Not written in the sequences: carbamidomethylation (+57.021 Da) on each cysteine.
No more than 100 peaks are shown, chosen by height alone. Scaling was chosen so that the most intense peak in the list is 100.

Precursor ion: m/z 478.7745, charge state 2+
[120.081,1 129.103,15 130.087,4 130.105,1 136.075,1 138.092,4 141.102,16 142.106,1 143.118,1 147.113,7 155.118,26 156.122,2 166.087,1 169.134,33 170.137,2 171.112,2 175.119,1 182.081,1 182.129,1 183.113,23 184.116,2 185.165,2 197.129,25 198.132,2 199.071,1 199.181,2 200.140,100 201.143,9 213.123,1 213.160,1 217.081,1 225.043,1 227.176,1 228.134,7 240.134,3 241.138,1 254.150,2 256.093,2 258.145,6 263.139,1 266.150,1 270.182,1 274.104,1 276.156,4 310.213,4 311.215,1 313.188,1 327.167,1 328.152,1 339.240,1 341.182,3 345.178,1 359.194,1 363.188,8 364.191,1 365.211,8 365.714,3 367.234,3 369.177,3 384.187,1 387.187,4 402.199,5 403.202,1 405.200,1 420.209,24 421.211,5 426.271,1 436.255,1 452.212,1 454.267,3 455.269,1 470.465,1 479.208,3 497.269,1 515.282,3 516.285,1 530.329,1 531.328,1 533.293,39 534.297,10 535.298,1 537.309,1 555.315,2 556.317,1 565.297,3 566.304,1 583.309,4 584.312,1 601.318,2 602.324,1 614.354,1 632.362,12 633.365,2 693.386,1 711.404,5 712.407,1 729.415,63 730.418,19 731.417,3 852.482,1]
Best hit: NIPVIGSEK (99%)
Modifications: none; Chemical formula: C42H73N11O14; Share of listed intensity explained: 79%; Measured neutral mass: 955.534 Da
Labelled peaks: 200.140 is a2, 729.415 is y7, 533.293 is y5, 169.134 is internal PV-CO, 197.129 is internal PV, 420.209 is y4, 730.418 is y7 iso1, 129.103 is y1-H2O, 632.362 is y6, 534.297 is y5 iso1, 201.143 is a2 iso1, 363.188 is y3, 365.211 is y7^2, 228.134 is b2, 147.113 is y1, 258.145 is y2-H2O, 421.211 is y4 iso1, 402.199 is y4-H2O, 711.404 is y7-H2O, 310.213 is internal IPV, 130.087 is y1-NH3, 387.187 is internal IGSE, 583.309 is internal PVIGSE, 276.156 is y2, 515.282 is y5-H2O, 731.417 is y7 iso2, 367.234 is internal PVIG, 454.267 is internal PVIGS, 365.714 is y7^2 iso1, 633.365 is y6 iso1, 185.165 is internal VI-CO, 170.137 is internal PV-CO iso1, 198.132 is internal PV iso1, 171.112 is internal IG, 256.093 is internal GSE-H2O, 274.104 is internal GSE, 213.160 is internal VI, 712.407 is y7-H2O iso1, 130.105 is y1-H2O iso1, 217.081 is internal SE, 345.178 is y3-H2O, 403.202 is y4-H2O iso1, 584.312 is internal PVIGSE iso1, 199.071 is internal SE-H2O, 364.191 is y3 iso1, 455.269 is internal PVIGS iso1, 311.215 is internal IPV iso1, 270.182 is internal VIG, 614.354 is y6-H2O, 143.118 is internal IG-CO, 516.285 is y5-H2O iso1, 535.298 is y5 iso2

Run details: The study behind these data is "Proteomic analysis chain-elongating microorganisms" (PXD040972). Digestion was done with trypsin. These are HCD spectra acquired on Q Exactive.